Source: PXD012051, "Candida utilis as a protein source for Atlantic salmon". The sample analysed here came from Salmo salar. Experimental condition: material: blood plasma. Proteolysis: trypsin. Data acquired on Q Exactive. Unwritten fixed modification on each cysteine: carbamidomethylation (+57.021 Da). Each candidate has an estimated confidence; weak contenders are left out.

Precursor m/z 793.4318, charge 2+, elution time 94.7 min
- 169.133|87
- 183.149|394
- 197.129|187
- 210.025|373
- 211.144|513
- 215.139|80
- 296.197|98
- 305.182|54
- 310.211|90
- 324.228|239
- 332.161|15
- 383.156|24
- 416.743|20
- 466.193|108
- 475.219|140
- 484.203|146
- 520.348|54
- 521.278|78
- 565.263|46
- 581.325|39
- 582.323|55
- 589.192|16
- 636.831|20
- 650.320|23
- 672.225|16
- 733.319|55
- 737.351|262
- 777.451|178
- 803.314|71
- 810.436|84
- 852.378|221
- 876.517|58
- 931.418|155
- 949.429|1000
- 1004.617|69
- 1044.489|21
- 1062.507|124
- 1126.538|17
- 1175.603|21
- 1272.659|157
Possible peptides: {"LTVPILPN[+0.9840]SECTLK": 0.99}
Mods: deamidation on N8 | Formula: C70H120N16O23S | Monoisotopic mass: 1584.8433 Da | Mass error: +3.6 ppm | Backbone bonds with an ion: 9 of 13 | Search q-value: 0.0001 | From protein: Coagulation factor VIIi (f7i, A0ABM3D8P3) | Residues: 344-357 | Observed mass: 1584.849 Da
Fragment ions:
521.278 y4
650.320 y5 +E
737.351 y6 +S
852.378 y7 +N[+0.9840]
949.429 y8 +P
475.219 y8^2
1062.507 y9 +L
1175.603 y10 +I
1272.659 y11 +P
636.831 y11^2
215.139 b2 +LT
931.418 y8-18
197.129 b2-18
296.197 b3-18
183.149 int PI-28
211.144 int PI
310.211 int VPI
324.228 int PIL
589.192 int PN[+0.9840]SEC